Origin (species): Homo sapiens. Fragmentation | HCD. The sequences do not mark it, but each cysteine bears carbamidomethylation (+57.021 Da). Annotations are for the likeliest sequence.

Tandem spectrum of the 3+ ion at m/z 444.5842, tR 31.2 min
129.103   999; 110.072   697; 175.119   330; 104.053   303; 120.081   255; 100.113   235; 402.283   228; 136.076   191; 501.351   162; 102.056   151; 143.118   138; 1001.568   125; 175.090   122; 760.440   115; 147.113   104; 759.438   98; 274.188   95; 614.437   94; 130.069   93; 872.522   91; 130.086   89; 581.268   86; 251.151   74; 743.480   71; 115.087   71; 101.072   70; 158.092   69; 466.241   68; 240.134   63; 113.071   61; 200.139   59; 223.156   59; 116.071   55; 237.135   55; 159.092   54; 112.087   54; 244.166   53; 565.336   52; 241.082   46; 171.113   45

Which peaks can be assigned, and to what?
175.119 = y_1, 104.053 = immonium M, 402.283 = y_3, 501.351 = y_4, 102.056 = immonium E, 1001.568 = y_8, 175.090 = a_2, 274.188 = y_2, 614.437 = y_5, 872.522 = y_7, 743.480 = y_6, 158.092 = y_1-NH3, 112.087 = immonium R-NH3, 565.336 = y_9^2

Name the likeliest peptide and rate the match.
{"MAKEEELVKVR": "99%"}

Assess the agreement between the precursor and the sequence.
The m/z should be 444.5832 in theory, so the error is +2.2 ppm.

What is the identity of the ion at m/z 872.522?
Assignment for m/z 872.522: y_7, i.e. the last 7 residues (EELVKVR), charge 1+.

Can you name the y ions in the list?
y1, y2, y3, y4, y5, y6, y7, y8 and y9.

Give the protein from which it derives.
Myosin-9 (MYH9, P35579), residues 848 to 858.